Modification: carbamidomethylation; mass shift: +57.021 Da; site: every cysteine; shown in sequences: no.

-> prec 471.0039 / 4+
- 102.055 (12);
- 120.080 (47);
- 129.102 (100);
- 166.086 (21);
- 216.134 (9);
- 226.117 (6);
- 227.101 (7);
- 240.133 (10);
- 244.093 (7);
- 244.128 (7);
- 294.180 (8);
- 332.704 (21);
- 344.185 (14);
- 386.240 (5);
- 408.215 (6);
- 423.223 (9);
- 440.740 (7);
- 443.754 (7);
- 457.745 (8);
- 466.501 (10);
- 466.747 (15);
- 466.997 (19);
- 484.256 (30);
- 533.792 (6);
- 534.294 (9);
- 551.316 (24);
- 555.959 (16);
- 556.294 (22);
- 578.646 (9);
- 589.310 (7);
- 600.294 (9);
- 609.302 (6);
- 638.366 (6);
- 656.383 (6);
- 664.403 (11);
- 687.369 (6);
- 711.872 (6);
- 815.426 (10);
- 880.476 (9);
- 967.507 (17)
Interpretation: SKDKLDQVSSEIKEKF (0.99)
Elemental formula: C82H137N21O29
Calculated monoisotopic mass: 1879.9891 Da
Precursor error: -1.4 ppm
Protein match: Very-long-chain 3-oxoacyl-CoA reductase (HSD17B12, Q53GQ0)
Order not shown by the fragments: S1-K2, D3-K4, L5-D6, S10-E11
What each peak is: 166.086 [y_1]; 294.180 [y_2]; 423.223 [y_3]; 551.316 [y_4]; 664.403 [y_5]; 332.704 [y_5^2]; 880.476 [y_7]; 440.740 [y_7^2]; 967.507 [y_8]; 484.256 [y_8^2]; 533.792 [y_9^2]; 711.872 [y_12^2]; 555.959 [y_14^3]; 216.134 [b_2]; 687.369 [b_6]; 344.185 [b_6^2]; 815.426 [b_7]; 408.215 [b_7^2]; 457.745 [b_8^2]; 609.302 [b_11^2]; 534.294 [y_4-17]; 589.310 [y_10-17^2]; 600.294 [b_11-18^2]; 466.501 [precursor-18^4]; 466.747 [precursor-17^4]; 244.093 [internal-DQ]; 244.128 [internal-KD]; 386.240 [internal-KEK]; 102.055 [E immonium]; 120.080 [F immonium]; 466.997 [precursor-17^4 isotope]; 556.294 [y_14^3 isotope]

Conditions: The sample material stems from Homo sapiens. The peptide ions were fragmented by HCD.